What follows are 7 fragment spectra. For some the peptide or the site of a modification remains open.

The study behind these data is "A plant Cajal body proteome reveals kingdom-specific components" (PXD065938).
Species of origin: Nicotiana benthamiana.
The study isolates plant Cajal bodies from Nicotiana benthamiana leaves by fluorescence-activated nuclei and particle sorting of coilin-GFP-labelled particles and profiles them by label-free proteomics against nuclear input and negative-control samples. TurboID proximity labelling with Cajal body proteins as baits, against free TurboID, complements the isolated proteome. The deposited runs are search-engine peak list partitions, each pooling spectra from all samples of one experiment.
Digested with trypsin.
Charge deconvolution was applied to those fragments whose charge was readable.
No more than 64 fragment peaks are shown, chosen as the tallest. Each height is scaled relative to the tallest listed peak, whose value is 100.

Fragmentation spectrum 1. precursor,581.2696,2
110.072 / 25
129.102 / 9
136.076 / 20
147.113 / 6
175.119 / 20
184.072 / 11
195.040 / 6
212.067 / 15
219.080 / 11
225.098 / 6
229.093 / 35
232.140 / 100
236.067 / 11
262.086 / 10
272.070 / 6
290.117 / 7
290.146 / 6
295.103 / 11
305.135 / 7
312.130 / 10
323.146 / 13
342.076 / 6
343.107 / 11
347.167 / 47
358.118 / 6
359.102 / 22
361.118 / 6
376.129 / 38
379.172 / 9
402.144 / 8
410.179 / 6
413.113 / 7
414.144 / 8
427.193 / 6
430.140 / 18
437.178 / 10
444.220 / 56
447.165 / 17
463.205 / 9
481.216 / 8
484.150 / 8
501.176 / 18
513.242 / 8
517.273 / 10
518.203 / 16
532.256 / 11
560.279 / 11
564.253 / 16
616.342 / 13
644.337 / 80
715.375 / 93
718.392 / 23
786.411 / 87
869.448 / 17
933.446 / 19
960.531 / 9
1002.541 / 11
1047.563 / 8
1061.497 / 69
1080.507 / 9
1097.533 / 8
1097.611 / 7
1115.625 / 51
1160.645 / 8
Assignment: NNM(ox)AAISPN(deam)GR
Est. probability: 98%
Mods: oxidation on M3 and deamidation on N9
Elemental formula: C45H76N16O18S
Explained intensity: 60%
Bond coverage: 8 of 10
Precursor neutral mass: 1160.525 Da
Assigned peaks:
110.072 / 25 = unknown
129.102 / 9 = unknown
136.076 / 20 = unknown
147.113 / 6 = unknown
175.119 / 20 = y1+
184.072 / 11 = unknown
195.040 / 6 = unknown
212.067 / 15 = b2-NH3+
219.080 / 11 = M(ox)A internal
225.098 / 6 = unknown
229.093 / 35 = b2+
232.140 / 100 = y2+
236.067 / 11 = unknown
262.086 / 10 = NM(ox) internal
272.070 / 6 = unknown
290.117 / 7 = M(ox)AA internal
290.146 / 6 = unknown
295.103 / 11 = unknown
305.135 / 7 = unknown
312.130 / 10 = b3-CH4SO+
323.146 / 13 = unknown
342.076 / 6 = unknown
343.107 / 11 = unknown
347.167 / 47 = y3+
358.118 / 6 = b3-H2O+
359.102 / 22 = b3-NH3+
361.118 / 6 = unknown
376.129 / 38 = b3+
379.172 / 9 = unknown
402.144 / 8 = unknown
410.179 / 6 = unknown
413.113 / 7 = unknown
414.144 / 8 = unknown
427.193 / 6 = y4-NH3+
430.140 / 18 = b4-NH3+
437.178 / 10 = unknown
444.220 / 56 = y4+
447.165 / 17 = b4+
463.205 / 9 = unknown
481.216 / 8 = unknown
484.150 / 8 = unknown
501.176 / 18 = b5-NH3+
513.242 / 8 = y5-H2O+
517.273 / 10 = unknown
518.203 / 16 = b5+
532.256 / 11 = unknown
560.279 / 11 = unknown
564.253 / 16 = unknown
616.342 / 13 = unknown
644.337 / 80 = y6+
715.375 / 93 = y7+
718.392 / 23 = unknown
786.411 / 87 = y8+
869.448 / 17 = y9-CH4SO+
933.446 / 19 = y9+
960.531 / 9 = unknown
1002.541 / 11 = unknown
1047.563 / 8 = unknown
1061.497 / 69 = unknown
1080.507 / 9 = unknown
1097.533 / 8 = unknown
1097.611 / 7 = unknown
1115.625 / 51 = unknown
1160.645 / 8 = unknown

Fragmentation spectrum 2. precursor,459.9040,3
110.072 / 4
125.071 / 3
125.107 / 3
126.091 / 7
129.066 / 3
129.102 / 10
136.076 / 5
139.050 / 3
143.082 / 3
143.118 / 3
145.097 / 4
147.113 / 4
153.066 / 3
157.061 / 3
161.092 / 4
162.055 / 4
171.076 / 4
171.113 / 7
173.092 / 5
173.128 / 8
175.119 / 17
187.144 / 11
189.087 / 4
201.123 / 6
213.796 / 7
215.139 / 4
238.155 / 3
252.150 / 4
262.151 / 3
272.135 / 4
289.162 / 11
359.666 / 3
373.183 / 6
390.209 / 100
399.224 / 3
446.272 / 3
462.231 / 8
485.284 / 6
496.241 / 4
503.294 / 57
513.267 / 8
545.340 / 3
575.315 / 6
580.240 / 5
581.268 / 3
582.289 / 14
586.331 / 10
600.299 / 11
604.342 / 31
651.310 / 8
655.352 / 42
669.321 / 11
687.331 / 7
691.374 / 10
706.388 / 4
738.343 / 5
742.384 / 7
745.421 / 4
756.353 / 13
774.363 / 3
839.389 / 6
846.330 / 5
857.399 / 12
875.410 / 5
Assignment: (ac)-KLDGGSSSTLTNR
Est. probability: 85%
Could also be: none of these - 15%
Mods: acetylation on the N-terminus
Elemental formula: C55H96N18O23
Explained intensity: 65%
Bond coverage: 10 of 12
Precursor neutral mass: 1376.690 Da
Assigned peaks:
110.072 / 4 = unknown
125.071 / 3 = unknown
125.107 / 3 = unknown
126.091 / 7 = unknown
129.066 / 3 = unknown
129.102 / 10 = unknown
136.076 / 5 = unknown
139.050 / 3 = unknown
143.082 / 3 = unknown
143.118 / 3 = a1+
145.097 / 4 = unknown
147.113 / 4 = unknown
153.066 / 3 = unknown
157.061 / 3 = unknown
161.092 / 4 = ST-CO internal
162.055 / 4 = unknown
171.076 / 4 = ST-H2O internal
171.113 / 7 = b1+
173.092 / 5 = unknown
173.128 / 8 = unknown
175.119 / 17 = y1+
187.144 / 11 = TL-CO internal
189.087 / 4 = ST internal
201.123 / 6 = unknown
213.796 / 7 = unknown
215.139 / 4 = TL internal
238.155 / 3 = unknown
252.150 / 4 = y4++
262.151 / 3 = unknown
272.135 / 4 = y2-NH3+
289.162 / 11 = y2+
359.666 / 3 = unknown
373.183 / 6 = y3-NH3+
390.209 / 100 = y3+
399.224 / 3 = b3+
446.272 / 3 = unknown
462.231 / 8 = unknown
485.284 / 6 = y4-H2O+
496.241 / 4 = b5-NH3+
503.294 / 57 = y4+
513.267 / 8 = b5+
545.340 / 3 = unknown
575.315 / 6 = unknown
580.240 / 5 = unknown
581.268 / 3 = unknown
582.289 / 14 = b6-H2O+
586.331 / 10 = y5-H2O+
600.299 / 11 = b6+
604.342 / 31 = y5+
651.310 / 8 = unknown
655.352 / 42 = unknown
669.321 / 11 = b7-H2O+
687.331 / 7 = b7+
691.374 / 10 = y6+
706.388 / 4 = unknown
738.343 / 5 = unknown
742.384 / 7 = unknown
745.421 / 4 = unknown
756.353 / 13 = b8-H2O+
774.363 / 3 = b8+
839.389 / 6 = unknown
846.330 / 5 = unknown
857.399 / 12 = b9-H2O+
875.410 / 5 = b9+

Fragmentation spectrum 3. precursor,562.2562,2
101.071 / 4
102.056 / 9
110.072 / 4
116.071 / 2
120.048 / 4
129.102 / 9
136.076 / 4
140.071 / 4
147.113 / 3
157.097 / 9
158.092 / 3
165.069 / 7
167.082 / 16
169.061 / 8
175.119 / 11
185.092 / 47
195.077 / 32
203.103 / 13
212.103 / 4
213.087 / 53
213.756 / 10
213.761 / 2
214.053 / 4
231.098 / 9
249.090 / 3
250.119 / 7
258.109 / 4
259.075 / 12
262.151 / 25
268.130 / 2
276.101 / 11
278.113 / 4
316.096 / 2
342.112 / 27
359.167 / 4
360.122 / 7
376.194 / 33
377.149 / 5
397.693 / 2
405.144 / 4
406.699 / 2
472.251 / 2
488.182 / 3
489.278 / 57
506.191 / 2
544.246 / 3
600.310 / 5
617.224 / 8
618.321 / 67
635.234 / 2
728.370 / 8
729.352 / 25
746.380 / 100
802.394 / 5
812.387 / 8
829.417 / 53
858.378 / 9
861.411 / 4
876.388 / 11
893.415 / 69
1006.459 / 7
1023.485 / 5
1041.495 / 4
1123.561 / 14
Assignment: (ac)-STM(ox)QELNSR
Est. probability: 85%
Could also be: none of these - 15%
Mods: acetylation on the N-terminus and oxidation on M3
Elemental formula: C43H74N14O19S
Explained intensity: 68%
Bond coverage: 7 of 8
Precursor neutral mass: 1122.498 Da
Assigned peaks:
101.071 / 4 = imm Q
102.056 / 9 = a1+
110.072 / 4 = unknown
116.071 / 2 = unknown
120.048 / 4 = unknown
129.102 / 9 = unknown
136.076 / 4 = unknown
140.071 / 4 = unknown
147.113 / 3 = unknown
157.097 / 9 = unknown
158.092 / 3 = y1-NH3+
165.069 / 7 = unknown
167.082 / 16 = unknown
169.061 / 8 = unknown
175.119 / 11 = y1+
185.092 / 47 = unknown
195.077 / 32 = unknown
203.103 / 13 = a2+
212.103 / 4 = unknown
213.087 / 53 = b2-H2O+
213.756 / 10 = unknown
213.761 / 2 = unknown
214.053 / 4 = unknown
231.098 / 9 = b2+
249.090 / 3 = TM(ox) internal
250.119 / 7 = unknown
258.109 / 4 = QE internal
259.075 / 12 = unknown
262.151 / 25 = y2+
268.130 / 2 = unknown
276.101 / 11 = M(ox)Q internal
278.113 / 4 = unknown
316.096 / 2 = unknown
342.112 / 27 = unknown
359.167 / 4 = y3-NH3+
360.122 / 7 = b3-H2O+
376.194 / 33 = y3+
377.149 / 5 = TM(ox)Q internal
397.693 / 2 = unknown
405.144 / 4 = M(ox)QE internal
406.699 / 2 = unknown
472.251 / 2 = y4-NH3+
488.182 / 3 = b4-H2O+
489.278 / 57 = y4+
506.191 / 2 = b4+
544.246 / 3 = unknown
600.310 / 5 = y5-H2O+
617.224 / 8 = b5-H2O+
618.321 / 67 = y5+
635.234 / 2 = b5+
728.370 / 8 = y6-H2O+
729.352 / 25 = y6-NH3+
746.380 / 100 = y6+
802.394 / 5 = unknown
812.387 / 8 = unknown
829.417 / 53 = y7-CH4SO+
858.378 / 9 = unknown
861.411 / 4 = unknown
876.388 / 11 = y7-NH3+
893.415 / 69 = y7+
1006.459 / 7 = unknown
1023.485 / 5 = unknown
1041.495 / 4 = unknown
1123.561 / 14 = unknown

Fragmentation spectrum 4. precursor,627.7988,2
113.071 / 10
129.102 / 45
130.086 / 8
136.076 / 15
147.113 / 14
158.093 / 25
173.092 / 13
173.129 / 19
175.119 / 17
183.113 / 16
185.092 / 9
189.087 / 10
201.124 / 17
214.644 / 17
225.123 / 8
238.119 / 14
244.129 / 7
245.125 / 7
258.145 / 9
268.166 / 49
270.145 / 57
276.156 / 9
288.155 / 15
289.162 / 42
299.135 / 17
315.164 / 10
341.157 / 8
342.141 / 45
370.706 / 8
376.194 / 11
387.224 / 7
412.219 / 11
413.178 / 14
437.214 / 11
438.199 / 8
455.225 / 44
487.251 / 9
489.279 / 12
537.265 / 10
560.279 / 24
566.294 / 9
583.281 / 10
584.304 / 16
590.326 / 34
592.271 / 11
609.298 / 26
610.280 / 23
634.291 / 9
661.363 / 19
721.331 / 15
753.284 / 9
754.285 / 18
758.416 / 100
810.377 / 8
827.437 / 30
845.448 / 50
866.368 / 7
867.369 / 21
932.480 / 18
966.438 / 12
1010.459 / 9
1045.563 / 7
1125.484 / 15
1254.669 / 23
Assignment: KGEEC(cam)LQFDK as its M+1 isotope
Est. probability: 80%
Could also be: none of these - 20%
Precursor neutral mass: 1253.583 Da (M+1 peak)
Assigned peaks:
113.071 / 10 = unknown
129.102 / 45 = y1-H2O+
130.086 / 8 = y1-NH3+
136.076 / 15 = unknown
147.113 / 14 = y1+
158.093 / 25 = unknown
173.092 / 13 = unknown
173.129 / 19 = unknown
175.119 / 17 = unknown
183.113 / 16 = unknown
185.092 / 9 = unknown
189.087 / 10 = unknown
201.124 / 17 = unknown
214.644 / 17 = unknown
225.123 / 8 = unknown
238.119 / 14 = unknown
244.129 / 7 = y2-H2O+
245.125 / 7 = unknown
258.145 / 9 = unknown
268.166 / 49 = unknown
270.145 / 57 = unknown
276.156 / 9 = unknown
288.155 / 15 = unknown
289.162 / 42 = unknown
299.135 / 17 = unknown
315.164 / 10 = b3+
341.157 / 8 = unknown
342.141 / 45 = unknown
370.706 / 8 = unknown
376.194 / 11 = unknown
387.224 / 7 = unknown
412.219 / 11 = unknown
413.178 / 14 = unknown
437.214 / 11 = unknown
438.199 / 8 = unknown
455.225 / 44 = unknown
487.251 / 9 = unknown
489.279 / 12 = unknown
537.265 / 10 = y4+
560.279 / 24 = unknown
566.294 / 9 = unknown
583.281 / 10 = unknown
584.304 / 16 = unknown
590.326 / 34 = unknown
592.271 / 11 = unknown
609.298 / 26 = unknown
610.280 / 23 = unknown
634.291 / 9 = unknown
661.363 / 19 = unknown
721.331 / 15 = unknown
753.284 / 9 = unknown
754.285 / 18 = unknown
758.416 / 100 = unknown
810.377 / 8 = y6+
827.437 / 30 = unknown
845.448 / 50 = unknown
866.368 / 7 = unknown
867.369 / 21 = unknown
932.480 / 18 = unknown
966.438 / 12 = unknown
1010.459 / 9 = unknown
1045.563 / 7 = unknown
1125.484 / 15 = y9+
1254.669 / 23 = unknown

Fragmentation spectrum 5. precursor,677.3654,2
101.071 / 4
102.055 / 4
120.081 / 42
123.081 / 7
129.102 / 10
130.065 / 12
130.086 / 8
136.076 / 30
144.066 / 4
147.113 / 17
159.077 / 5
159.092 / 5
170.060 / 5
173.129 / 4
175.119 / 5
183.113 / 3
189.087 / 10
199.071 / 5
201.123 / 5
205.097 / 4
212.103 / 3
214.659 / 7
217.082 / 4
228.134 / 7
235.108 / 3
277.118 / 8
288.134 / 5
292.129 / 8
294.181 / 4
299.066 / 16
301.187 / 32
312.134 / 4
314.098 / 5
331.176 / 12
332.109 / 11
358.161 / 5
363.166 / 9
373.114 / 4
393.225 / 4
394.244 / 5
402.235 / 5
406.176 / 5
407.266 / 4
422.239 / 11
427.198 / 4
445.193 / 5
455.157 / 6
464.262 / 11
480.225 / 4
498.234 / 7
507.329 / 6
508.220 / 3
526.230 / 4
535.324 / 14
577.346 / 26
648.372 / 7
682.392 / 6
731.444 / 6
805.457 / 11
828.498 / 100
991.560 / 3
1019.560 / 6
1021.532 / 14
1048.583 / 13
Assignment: ASFGYPGGPILFK
Est. probability: 99%
Mods: none
Elemental formula: C67H96N14O16
Explained intensity: 50%
Bond coverage: 8 of 12
Precursor neutral mass: 1352.716 Da
Assigned peaks:
101.071 / 4 = unknown
102.055 / 4 = unknown
120.081 / 42 = imm F
123.081 / 7 = unknown
129.102 / 10 = y1-H2O+
130.065 / 12 = unknown
130.086 / 8 = y1-NH3+
136.076 / 30 = imm Y
144.066 / 4 = unknown
147.113 / 17 = y1+
159.077 / 5 = b2+
159.092 / 5 = unknown
170.060 / 5 = unknown
173.129 / 4 = unknown
175.119 / 5 = unknown
183.113 / 3 = unknown
189.087 / 10 = unknown
199.071 / 5 = unknown
201.123 / 5 = unknown
205.097 / 4 = FG internal
212.103 / 3 = PGG internal
214.659 / 7 = unknown
217.082 / 4 = unknown
228.134 / 7 = unknown
235.108 / 3 = SF internal
277.118 / 8 = unknown
288.134 / 5 = b3-H2O+
292.129 / 8 = SFG internal
294.181 / 4 = y2+
299.066 / 16 = unknown
301.187 / 32 = unknown
312.134 / 4 = unknown
314.098 / 5 = unknown
331.176 / 12 = unknown
332.109 / 11 = unknown
358.161 / 5 = unknown
363.166 / 9 = b4+
373.114 / 4 = unknown
393.225 / 4 = unknown
394.244 / 5 = unknown
402.235 / 5 = unknown
406.176 / 5 = unknown
407.266 / 4 = y3+
422.239 / 11 = PGGPI internal
427.198 / 4 = unknown
445.193 / 5 = unknown
455.157 / 6 = unknown
464.262 / 11 = unknown
480.225 / 4 = unknown
498.234 / 7 = a5+
507.329 / 6 = unknown
508.220 / 3 = b5-H2O+
526.230 / 4 = b5+
535.324 / 14 = PGGPIL internal
577.346 / 26 = unknown
648.372 / 7 = unknown
682.392 / 6 = unknown
731.444 / 6 = y7+
805.457 / 11 = unknown
828.498 / 100 = y8+
991.560 / 3 = y9+
1019.560 / 6 = unknown
1021.532 / 14 = unknown
1048.583 / 13 = y10+

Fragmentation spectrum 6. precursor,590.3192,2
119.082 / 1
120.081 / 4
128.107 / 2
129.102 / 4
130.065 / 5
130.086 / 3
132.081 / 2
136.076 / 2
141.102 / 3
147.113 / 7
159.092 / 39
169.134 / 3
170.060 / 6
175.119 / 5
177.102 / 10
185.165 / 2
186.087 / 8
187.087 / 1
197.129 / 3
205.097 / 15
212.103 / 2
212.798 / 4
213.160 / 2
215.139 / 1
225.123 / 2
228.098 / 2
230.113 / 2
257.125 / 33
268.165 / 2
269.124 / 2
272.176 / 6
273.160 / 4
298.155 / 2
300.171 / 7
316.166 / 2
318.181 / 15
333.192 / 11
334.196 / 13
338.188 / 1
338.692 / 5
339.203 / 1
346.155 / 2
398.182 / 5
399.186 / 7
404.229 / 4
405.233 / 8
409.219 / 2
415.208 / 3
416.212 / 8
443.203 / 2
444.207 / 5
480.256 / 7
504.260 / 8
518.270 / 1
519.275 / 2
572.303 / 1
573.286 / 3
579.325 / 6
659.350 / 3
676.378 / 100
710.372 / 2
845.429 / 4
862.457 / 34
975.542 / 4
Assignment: GFLWPVAAYR
Est. probability: 75%
Could also be: none of these - 25%
Precursor neutral mass: 1178.624 Da
Assigned peaks:
119.082 / 1 = unknown
120.081 / 4 = imm F
128.107 / 2 = unknown
129.102 / 4 = unknown
130.065 / 5 = unknown
130.086 / 3 = unknown
132.081 / 2 = unknown
136.076 / 2 = imm Y
141.102 / 3 = unknown
147.113 / 7 = unknown
159.092 / 39 = imm W
169.134 / 3 = PV-CO internal
170.060 / 6 = unknown
175.119 / 5 = y1+
177.102 / 10 = a2+
185.165 / 2 = unknown
186.087 / 8 = unknown
187.087 / 1 = b2-H2O+
197.129 / 3 = PV internal
205.097 / 15 = b2+
212.103 / 2 = unknown
212.798 / 4 = unknown
213.160 / 2 = unknown
215.139 / 1 = unknown
225.123 / 2 = unknown
228.098 / 2 = unknown
230.113 / 2 = unknown
257.125 / 33 = unknown
268.165 / 2 = PVA internal
269.124 / 2 = unknown
272.176 / 6 = unknown
273.160 / 4 = unknown
298.155 / 2 = unknown
300.171 / 7 = b3-H2O+
316.166 / 2 = unknown
318.181 / 15 = b3+
333.192 / 11 = unknown
334.196 / 13 = unknown
338.188 / 1 = unknown
338.692 / 5 = y6++
339.203 / 1 = PVAA internal
346.155 / 2 = unknown
398.182 / 5 = unknown
399.186 / 7 = unknown
404.229 / 4 = unknown
405.233 / 8 = unknown
409.219 / 2 = y3+
415.208 / 3 = unknown
416.212 / 8 = unknown
443.203 / 2 = unknown
444.207 / 5 = unknown
480.256 / 7 = y4+
504.260 / 8 = b4+
518.270 / 1 = unknown
519.275 / 2 = unknown
572.303 / 1 = unknown
573.286 / 3 = unknown
579.325 / 6 = y5+
659.350 / 3 = y6-NH3+
676.378 / 100 = y6+
710.372 / 2 = unknown
845.429 / 4 = y7-NH3+
862.457 / 34 = y7+
975.542 / 4 = y8+

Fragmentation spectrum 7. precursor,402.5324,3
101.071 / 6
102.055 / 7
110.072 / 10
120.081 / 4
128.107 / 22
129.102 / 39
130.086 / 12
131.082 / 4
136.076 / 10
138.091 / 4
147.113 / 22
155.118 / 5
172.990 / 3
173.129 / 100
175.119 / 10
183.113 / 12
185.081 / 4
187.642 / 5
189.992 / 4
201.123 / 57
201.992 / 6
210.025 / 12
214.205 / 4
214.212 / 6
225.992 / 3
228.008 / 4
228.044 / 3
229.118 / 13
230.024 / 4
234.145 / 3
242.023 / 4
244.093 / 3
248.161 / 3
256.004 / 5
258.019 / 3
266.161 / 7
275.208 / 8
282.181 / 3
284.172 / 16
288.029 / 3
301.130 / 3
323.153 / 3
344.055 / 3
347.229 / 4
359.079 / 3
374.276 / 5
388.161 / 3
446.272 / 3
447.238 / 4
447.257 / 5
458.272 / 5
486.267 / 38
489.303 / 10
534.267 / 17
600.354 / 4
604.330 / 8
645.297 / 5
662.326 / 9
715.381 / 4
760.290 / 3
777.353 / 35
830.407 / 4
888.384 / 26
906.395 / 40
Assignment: VTVEN(deam)QSYHK
Est. probability: 98%
Mods: deamidation on N5
Elemental formula: C52H80N14O19
Explained intensity: 67%
Bond coverage: 8 of 9
Precursor neutral mass: 1204.575 Da
Assigned peaks:
101.071 / 6 = imm Q
102.055 / 7 = imm E
110.072 / 10 = imm H
120.081 / 4 = unknown
128.107 / 22 = unknown
129.102 / 39 = y1-H2O+
130.086 / 12 = y1-NH3+
131.082 / 4 = unknown
136.076 / 10 = imm Y
138.091 / 4 = unknown
147.113 / 22 = y1+
155.118 / 5 = unknown
172.990 / 3 = unknown
173.129 / 100 = a2+
175.119 / 10 = unknown
183.113 / 12 = b2-H2O+
185.081 / 4 = unknown
187.642 / 5 = unknown
189.992 / 4 = unknown
201.123 / 57 = b2+
201.992 / 6 = unknown
210.025 / 12 = unknown
214.205 / 4 = unknown
214.212 / 6 = unknown
225.992 / 3 = unknown
228.008 / 4 = unknown
228.044 / 3 = unknown
229.118 / 13 = VE internal
230.024 / 4 = unknown
234.145 / 3 = unknown
242.023 / 4 = unknown
244.093 / 3 = N(deam)Q internal
248.161 / 3 = unknown
256.004 / 5 = unknown
258.019 / 3 = unknown
266.161 / 7 = y2-H2O+
275.208 / 8 = unknown
282.181 / 3 = b3-H2O+
284.172 / 16 = y2+
288.029 / 3 = unknown
301.130 / 3 = YH internal
323.153 / 3 = y5-NH3++
344.055 / 3 = unknown
347.229 / 4 = unknown
359.079 / 3 = unknown
374.276 / 5 = unknown
388.161 / 3 = SYH internal
446.272 / 3 = unknown
447.238 / 4 = y3+
447.257 / 5 = unknown
458.272 / 5 = unknown
486.267 / 38 = unknown
489.303 / 10 = unknown
534.267 / 17 = y4+
600.354 / 4 = unknown
604.330 / 8 = unknown
645.297 / 5 = y5-NH3+
662.326 / 9 = y5+
715.381 / 4 = unknown
760.290 / 3 = unknown
777.353 / 35 = y6+
830.407 / 4 = unknown
888.384 / 26 = y7-H2O+
906.395 / 40 = y7+